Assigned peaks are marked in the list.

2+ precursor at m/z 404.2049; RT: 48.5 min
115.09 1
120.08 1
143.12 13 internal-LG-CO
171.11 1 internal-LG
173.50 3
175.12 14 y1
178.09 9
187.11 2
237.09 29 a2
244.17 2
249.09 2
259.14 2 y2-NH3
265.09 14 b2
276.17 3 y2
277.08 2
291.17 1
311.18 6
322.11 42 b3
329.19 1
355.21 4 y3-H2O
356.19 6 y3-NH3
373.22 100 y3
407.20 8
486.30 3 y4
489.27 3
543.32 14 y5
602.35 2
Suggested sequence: C[Trioxidation]LGIPTR
How sure: high, 85%
Other contenders: other - very low, 15%
Modified residues: trioxidation on C1; Formula: C32H58N10O12S; Theoretical neutral mass: 806.3956 Da; Precursor error: -0.5 ppm; Cleavages seen: 5 of 6; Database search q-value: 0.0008; Observed mass: 806.395 Da; Stretches of unproven order: C1-L2

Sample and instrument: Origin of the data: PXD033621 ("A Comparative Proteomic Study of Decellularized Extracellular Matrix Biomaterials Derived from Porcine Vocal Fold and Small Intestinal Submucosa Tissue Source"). The sample under study is from Sus scrofa. The sample: material: small intestinal submucosa; treatment: decellularized (commercial). Protease: trypsin. Measurements were performed with Orbitrap Fusion as the instrument.